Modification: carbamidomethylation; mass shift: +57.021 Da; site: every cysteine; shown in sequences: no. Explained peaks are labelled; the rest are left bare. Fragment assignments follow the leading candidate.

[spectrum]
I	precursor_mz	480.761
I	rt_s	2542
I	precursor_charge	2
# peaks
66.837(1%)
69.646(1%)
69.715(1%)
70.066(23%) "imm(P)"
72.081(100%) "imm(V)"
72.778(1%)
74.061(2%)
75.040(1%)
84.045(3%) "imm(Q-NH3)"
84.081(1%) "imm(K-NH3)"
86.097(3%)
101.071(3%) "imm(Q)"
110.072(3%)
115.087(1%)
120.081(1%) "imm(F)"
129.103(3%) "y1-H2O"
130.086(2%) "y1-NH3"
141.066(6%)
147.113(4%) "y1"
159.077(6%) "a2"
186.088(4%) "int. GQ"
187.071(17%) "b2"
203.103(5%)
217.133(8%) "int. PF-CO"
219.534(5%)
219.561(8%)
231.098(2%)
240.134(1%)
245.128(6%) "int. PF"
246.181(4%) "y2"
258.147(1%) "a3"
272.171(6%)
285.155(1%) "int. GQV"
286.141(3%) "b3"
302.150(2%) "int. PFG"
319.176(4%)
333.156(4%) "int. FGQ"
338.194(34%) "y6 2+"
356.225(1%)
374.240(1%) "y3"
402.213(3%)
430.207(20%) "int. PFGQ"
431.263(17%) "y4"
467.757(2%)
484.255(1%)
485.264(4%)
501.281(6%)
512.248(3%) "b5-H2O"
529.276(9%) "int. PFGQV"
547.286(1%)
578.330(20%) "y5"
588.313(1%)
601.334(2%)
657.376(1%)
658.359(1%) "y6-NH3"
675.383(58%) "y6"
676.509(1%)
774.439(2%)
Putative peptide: ADVPFGQVK - 99%
Mods: none
Monoisotopic mass: 959.5076 Da
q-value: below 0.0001
Neutral mass: 959.507 Da
Residues the ladder does not order: A1-D2

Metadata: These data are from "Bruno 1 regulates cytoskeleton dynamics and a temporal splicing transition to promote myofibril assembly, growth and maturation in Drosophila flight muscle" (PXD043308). Derived from Drosophila melanogaster. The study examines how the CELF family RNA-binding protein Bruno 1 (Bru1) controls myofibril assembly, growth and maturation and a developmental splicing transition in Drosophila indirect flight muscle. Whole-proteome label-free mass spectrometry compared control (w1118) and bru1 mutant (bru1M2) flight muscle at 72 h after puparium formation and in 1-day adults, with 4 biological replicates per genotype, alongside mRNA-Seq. Sample conditions: material: flight muscle. Proteins were proteolysed with trypsin. The measurements used Q Exactive HF as the mass spectrometer and HCD for fragmentation.